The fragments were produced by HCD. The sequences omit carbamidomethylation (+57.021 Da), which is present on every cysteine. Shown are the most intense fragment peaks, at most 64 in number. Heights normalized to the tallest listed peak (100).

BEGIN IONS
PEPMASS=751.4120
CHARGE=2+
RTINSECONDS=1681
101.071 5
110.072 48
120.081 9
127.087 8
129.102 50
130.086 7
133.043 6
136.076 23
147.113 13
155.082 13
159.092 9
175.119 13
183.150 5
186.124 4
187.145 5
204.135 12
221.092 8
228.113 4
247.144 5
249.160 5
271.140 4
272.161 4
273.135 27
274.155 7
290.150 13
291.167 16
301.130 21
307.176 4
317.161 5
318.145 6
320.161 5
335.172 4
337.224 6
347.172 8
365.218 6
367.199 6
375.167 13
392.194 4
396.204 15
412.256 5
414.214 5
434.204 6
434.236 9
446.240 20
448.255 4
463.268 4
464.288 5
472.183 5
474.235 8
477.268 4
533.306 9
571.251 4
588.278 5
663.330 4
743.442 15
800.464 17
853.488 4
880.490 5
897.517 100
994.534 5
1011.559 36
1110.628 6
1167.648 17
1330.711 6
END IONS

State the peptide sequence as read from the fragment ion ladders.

Neutral precursor mass: 1500.809 Da, from m/z 751.4120 at charge 2+.

y fragments, read from the C-terminus, starting with one water and one proton (19.018):
y1 175.119: +156.101 = R
y? 434.236: +259.117 = a gap that may be C(+57.02) + V, or K + M, or M + Q (this step gives no order)
y? 533.306: +99.070 = V
y? 743.442: +210.136 = a gap that may be L/I + P (this step gives no order)
y? 800.464: +57.022 = G
y? 897.517: +97.053 = P
y? 1011.559: +114.042 = N
y? 1110.628: +99.069 = V
y? 1167.648: +57.020 = G
y? 1330.711: +163.063 = Y
Difference between MH+ and the last y ion: 171.11 = K with the terminal +43.01

Beginning at a proton (1.007), read the b ions from the N-terminus:
b? 335.172: +334.165 = residues not identified by this step
b? 392.194: +57.022 = G

Together the steps give [Carbamyl]-KYGVNPG{210.136}V{259.117}R, with each open stretch written as its mass.

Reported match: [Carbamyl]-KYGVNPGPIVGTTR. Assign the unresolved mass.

The gap of 210.136 is PI, calculated 210.137.
The gap of 259.117 is GTT, calculated 259.117.
Total: 1500.805 Da calculated, 1500.809 Da from the precursor.

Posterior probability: 99%
Peak identities: y1 (175.119); y4 (434.236); y5 (533.306); y7 (743.442); y8 (800.464); y9 (897.517); y10 (1011.559); y11 (1110.628); y12 (1167.648); y13 (1330.711); b2 (335.172); b3 (392.194); y9-NH3 (880.490); y10-NH3 (994.534); b2-H2O (317.161); b2-NH3 (318.145); b3-NH3 (375.167); b4-NH3 (474.235); b5-NH3 (588.278); a2 (307.176); internal-PG-CO (127.087); internal-PG (155.082); internal-YG (221.092); internal-GVN (271.140); internal-YGV (320.161); internal-PGPI (365.218); internal-YGVN (434.204); internal-PGPIV (464.288); imm. Y (136.076)